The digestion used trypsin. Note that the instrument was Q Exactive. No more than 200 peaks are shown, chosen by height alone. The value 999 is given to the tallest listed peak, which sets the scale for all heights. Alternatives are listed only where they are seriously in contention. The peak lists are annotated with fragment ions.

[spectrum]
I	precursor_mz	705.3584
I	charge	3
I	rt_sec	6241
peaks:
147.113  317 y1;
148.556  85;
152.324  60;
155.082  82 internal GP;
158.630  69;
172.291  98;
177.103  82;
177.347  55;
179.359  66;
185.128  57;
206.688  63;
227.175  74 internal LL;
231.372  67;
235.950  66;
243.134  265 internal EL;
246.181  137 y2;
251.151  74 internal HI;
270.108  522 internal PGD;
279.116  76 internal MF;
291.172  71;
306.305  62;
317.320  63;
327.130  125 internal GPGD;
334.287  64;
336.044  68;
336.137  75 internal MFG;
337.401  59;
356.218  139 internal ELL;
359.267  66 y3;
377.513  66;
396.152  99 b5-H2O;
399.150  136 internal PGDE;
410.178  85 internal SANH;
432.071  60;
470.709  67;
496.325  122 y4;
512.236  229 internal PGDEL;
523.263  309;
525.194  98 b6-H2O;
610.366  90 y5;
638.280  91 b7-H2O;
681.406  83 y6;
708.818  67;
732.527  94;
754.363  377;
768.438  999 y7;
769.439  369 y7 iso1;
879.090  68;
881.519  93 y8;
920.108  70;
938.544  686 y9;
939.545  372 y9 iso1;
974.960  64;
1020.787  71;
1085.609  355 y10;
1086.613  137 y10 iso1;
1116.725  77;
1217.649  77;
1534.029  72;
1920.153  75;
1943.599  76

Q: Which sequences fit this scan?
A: SGPGDELLEMFGISANHIVK
Confidence: 99%

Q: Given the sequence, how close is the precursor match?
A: +0.9 ppm, based on a calculated m/z of 705.3577.

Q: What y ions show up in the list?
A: y1, y2, y3, y4, y5, y6, y7, y8, y9 and y10.